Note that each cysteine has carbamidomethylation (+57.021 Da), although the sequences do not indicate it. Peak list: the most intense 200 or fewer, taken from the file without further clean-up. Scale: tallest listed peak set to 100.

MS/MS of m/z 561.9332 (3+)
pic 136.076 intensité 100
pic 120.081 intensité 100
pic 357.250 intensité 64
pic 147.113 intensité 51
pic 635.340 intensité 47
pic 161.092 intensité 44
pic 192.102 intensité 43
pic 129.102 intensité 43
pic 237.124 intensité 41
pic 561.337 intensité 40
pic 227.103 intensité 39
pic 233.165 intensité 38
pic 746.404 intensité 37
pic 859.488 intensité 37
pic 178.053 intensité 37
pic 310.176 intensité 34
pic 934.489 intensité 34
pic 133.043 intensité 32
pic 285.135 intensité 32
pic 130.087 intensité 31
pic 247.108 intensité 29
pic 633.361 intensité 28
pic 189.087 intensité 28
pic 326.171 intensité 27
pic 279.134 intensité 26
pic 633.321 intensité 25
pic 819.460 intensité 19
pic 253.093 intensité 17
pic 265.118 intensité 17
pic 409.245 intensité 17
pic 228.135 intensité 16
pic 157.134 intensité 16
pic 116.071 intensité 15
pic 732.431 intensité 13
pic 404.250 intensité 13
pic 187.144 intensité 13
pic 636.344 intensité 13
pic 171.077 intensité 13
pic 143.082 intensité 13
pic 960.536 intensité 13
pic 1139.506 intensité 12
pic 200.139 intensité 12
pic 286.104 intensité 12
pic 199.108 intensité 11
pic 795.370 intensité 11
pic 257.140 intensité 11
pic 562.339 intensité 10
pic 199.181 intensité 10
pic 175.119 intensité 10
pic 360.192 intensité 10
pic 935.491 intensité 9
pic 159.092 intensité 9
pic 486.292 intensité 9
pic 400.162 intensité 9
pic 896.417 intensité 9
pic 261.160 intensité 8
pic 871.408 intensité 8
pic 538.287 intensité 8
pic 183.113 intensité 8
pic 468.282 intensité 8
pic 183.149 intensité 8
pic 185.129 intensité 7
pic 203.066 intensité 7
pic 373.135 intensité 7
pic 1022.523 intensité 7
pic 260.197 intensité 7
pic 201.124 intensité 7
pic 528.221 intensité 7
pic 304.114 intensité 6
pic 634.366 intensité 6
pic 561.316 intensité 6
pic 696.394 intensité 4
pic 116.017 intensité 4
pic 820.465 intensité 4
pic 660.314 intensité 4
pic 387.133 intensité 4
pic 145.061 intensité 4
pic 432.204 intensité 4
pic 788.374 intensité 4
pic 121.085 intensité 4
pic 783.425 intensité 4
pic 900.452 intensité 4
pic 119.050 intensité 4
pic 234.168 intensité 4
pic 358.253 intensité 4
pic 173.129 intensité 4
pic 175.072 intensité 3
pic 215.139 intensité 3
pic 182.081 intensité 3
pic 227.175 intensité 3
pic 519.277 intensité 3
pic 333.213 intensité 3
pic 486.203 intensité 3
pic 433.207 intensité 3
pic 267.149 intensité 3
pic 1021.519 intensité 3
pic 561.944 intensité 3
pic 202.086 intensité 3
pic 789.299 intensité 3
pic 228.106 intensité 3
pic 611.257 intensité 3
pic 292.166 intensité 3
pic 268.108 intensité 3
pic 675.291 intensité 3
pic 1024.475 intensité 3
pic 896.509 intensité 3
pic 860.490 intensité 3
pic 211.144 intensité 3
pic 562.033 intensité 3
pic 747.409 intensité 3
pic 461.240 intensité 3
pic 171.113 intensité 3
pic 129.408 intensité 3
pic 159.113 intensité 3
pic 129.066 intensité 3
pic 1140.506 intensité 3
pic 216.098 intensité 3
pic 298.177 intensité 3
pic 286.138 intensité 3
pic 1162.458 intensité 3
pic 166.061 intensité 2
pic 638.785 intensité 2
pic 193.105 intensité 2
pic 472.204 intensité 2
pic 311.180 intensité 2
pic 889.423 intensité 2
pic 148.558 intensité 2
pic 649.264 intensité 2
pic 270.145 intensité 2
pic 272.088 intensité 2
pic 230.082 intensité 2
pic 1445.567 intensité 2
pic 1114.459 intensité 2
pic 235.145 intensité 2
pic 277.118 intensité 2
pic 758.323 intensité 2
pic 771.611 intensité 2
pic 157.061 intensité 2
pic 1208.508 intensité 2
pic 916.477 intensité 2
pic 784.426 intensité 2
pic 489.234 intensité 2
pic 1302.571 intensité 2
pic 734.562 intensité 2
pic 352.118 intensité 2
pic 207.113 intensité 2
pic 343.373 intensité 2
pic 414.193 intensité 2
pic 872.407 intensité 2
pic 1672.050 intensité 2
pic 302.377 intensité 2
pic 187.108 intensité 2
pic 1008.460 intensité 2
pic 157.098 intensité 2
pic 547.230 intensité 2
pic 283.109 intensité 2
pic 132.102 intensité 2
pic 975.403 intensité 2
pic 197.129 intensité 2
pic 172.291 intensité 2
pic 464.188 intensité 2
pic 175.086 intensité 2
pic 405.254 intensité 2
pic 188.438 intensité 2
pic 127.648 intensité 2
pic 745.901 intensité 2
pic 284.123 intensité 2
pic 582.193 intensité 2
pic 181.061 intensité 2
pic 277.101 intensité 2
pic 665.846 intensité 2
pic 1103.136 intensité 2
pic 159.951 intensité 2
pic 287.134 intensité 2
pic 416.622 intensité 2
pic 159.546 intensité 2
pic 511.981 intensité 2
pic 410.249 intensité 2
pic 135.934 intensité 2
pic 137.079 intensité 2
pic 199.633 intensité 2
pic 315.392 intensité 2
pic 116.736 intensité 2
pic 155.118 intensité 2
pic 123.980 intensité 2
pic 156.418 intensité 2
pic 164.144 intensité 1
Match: LFFHDQTCPEVYK
ID confidence: almost certain
Molecular formula: C78H110N18O22S
Precursor error: +0.9 ppm
Share of listed intensity explained: 35%
Bond coverage: 11 of 12
Assigned peaks: 136.076 [immonium Y], 120.081 [immonium F], 147.113 [y1+], 635.340 [y5+], 129.102 [y1-H2O+], 233.165 [a2+], 310.176 [y2+], 133.043 [immonium C(cam)], 130.087 [y1-NH3+], 326.171 [int. PEV], 409.245 [y3+], 636.344 [y5+ isotope], 1139.506 [y9+], 795.370 [y6+], 400.162 [int. FHD], 896.417 [y7+], 261.160 [b2+], 871.408 [b7-H2O+], 538.287 [y4+], 528.221 [int. FHDQ], 660.314 [b5+], 387.133 [int. CPE], 432.204 [int. FFH], 788.374 [b6+], 121.085 [immonium F isotope], 234.168 [a2+ isotope], 486.203 [int. CPEV], 292.166 [y2-H2O+], 1024.475 [y8+], 1140.506 [y9+ isotope], 638.785 [y10++], 311.180 [y2+ isotope], 889.423 [b7+], 489.234 [int. PEVY], 872.407 [b7-H2O+ isotope], 547.230 [int. FFHD], 410.249 [y3+ isotope], 137.079 [immonium Y isotope]

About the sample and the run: Digestion protease: trypsin. MS used: Q Exactive.